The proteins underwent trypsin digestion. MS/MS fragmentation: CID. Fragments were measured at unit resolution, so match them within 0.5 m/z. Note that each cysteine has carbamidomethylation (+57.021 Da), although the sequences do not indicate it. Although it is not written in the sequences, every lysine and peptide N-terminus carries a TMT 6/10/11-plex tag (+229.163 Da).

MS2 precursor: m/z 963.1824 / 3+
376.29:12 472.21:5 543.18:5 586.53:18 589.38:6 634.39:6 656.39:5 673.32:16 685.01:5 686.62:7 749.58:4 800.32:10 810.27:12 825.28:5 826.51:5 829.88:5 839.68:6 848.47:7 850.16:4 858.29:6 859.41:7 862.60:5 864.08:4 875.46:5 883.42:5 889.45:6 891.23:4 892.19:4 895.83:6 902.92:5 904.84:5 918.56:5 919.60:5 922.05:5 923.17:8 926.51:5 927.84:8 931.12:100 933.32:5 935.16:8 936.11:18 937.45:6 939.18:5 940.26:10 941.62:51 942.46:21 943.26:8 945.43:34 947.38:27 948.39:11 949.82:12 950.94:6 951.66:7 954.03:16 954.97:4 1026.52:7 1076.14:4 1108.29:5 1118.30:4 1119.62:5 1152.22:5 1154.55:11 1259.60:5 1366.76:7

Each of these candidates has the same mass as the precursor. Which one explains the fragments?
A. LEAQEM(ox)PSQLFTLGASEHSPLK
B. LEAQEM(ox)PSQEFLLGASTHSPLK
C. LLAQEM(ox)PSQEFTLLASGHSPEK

Answer: A
Totals of matched b and y ions: 16 for A, 11 for B and 7 for C.

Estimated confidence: 99%
Peaks accounted for: 376.29 [y1], 673.32 [y4], 1026.52 [y7], 1154.55 [y9], 685.01 [y11 2+], 543.18 [b3], 800.32 [b5], 947.38 [b6], 1259.60 [b9], 931.12 [b15 2+], 586.53 [y14 3+ or y3], 948.39 [b6 M+1]